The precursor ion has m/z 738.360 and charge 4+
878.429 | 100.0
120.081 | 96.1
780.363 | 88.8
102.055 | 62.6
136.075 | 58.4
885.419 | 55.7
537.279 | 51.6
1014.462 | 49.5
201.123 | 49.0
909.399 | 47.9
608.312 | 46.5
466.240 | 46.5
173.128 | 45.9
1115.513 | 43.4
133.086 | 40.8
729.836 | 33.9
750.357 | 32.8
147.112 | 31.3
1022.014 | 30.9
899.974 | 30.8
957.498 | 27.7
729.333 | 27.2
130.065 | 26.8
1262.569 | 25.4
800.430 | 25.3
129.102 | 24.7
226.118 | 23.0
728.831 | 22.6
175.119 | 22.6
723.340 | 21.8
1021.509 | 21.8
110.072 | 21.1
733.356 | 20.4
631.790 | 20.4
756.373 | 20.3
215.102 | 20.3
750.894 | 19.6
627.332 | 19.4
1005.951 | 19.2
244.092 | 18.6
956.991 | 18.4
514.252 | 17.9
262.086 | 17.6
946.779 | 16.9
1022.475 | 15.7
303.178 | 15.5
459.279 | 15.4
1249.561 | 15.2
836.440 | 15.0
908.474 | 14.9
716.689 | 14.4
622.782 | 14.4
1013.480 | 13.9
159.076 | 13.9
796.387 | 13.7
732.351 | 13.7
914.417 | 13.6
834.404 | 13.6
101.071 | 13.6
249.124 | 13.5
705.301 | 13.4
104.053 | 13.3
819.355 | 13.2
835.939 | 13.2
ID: LSGTEAHVLGLVN(deam)HAVAQNEEGDAAYQR - 0.99
Modifications: deamidation on N13 | Molecular formula: C125H196N38O45 | Theoretical neutral mass: 2949.4217 Da | Explained intensity: 46% | Neutral mass: 2949.411 Da | Order not fixed by the main ion series: L1-S2, G3-L9, G10-A15
Annotation:
878.429 | 100.0 = none
120.081 | 96.1 = none
780.363 | 88.8 = y(7)
102.055 | 62.6 = E immonium
136.075 | 58.4 = Y immonium
885.419 | 55.7 = none
537.279 | 51.6 = y(4)
1014.462 | 49.5 = none
201.123 | 49.0 = b(2)
909.399 | 47.9 = y(8)
608.312 | 46.5 = y(5)
466.240 | 46.5 = y(3)
173.128 | 45.9 = a(2)
1115.513 | 43.4 = none
133.086 | 40.8 = none
729.836 | 33.9 = none
750.357 | 32.8 = none
147.112 | 31.3 = none
1022.014 | 30.9 = b(20)²⁺ iso1
899.974 | 30.8 = b(18)²⁺
957.498 | 27.7 = b(19)²⁺ iso1
729.333 | 27.2 = none
130.065 | 26.8 = none
1262.569 | 25.4 = none
800.430 | 25.3 = b(16)²⁺
129.102 | 24.7 = none
226.118 | 23.0 = none
728.831 | 22.6 = none
175.119 | 22.6 = y(1)
723.340 | 21.8 = y(6)
1021.509 | 21.8 = b(20)²⁺
110.072 | 21.1 = H immonium
733.356 | 20.4 = none
631.790 | 20.4 = none
756.373 | 20.3 = none
215.102 | 20.3 = none
750.894 | 19.6 = b(15)²⁺
627.332 | 19.4 = none
1005.951 | 19.2 = none
244.092 | 18.6 = GDA internal
956.991 | 18.4 = b(19)²⁺
514.252 | 17.9 = none
262.086 | 17.6 = none
946.779 | 16.9 = none
1022.475 | 15.7 = none
303.178 | 15.5 = y(2)
459.279 | 15.4 = none
1249.561 | 15.2 = none
836.440 | 15.0 = b(17)²⁺ iso1
908.474 | 14.9 = b(9)
716.689 | 14.4 = none
622.782 | 14.4 = none
1013.480 | 13.9 = y(19)-NH3²⁺
159.076 | 13.9 = none
796.387 | 13.7 = none
732.351 | 13.7 = none
914.417 | 13.6 = none
834.404 | 13.6 = none
101.071 | 13.6 = Q immonium
249.124 | 13.5 = none
705.301 | 13.4 = none
104.053 | 13.3 = none
819.355 | 13.2 = none
835.939 | 13.2 = b(17)²⁺

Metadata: This sample is of Homo sapiens origin. The proteins underwent trypsin digestion. Fragmented using HCD.